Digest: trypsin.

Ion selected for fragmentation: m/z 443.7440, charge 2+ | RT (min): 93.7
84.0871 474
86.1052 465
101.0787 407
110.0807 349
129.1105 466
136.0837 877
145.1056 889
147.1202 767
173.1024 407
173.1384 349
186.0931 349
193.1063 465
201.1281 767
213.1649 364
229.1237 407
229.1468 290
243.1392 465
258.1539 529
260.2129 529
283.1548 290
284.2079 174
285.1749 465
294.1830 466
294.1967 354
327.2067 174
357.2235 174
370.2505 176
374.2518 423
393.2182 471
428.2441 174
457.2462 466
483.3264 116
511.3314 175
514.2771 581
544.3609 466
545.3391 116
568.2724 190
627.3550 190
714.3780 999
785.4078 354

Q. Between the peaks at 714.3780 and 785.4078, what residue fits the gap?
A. The spacing comes out at 71.0298. That corresponds to alanine (A), residue mass 71.0371.

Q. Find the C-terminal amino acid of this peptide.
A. Lysine, K.

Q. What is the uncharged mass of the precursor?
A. It comes to 885.473 Da, via (m/z − 1.00728) × 2.

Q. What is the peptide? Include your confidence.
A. TASLGYFK (confidence 98%)

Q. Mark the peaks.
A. [(294.1830, "y2"), (393.2182, "y7 2+"), (457.2462, "y3"), (627.3550, "y5"), (714.3780, "y6"), (785.4078, "y7")]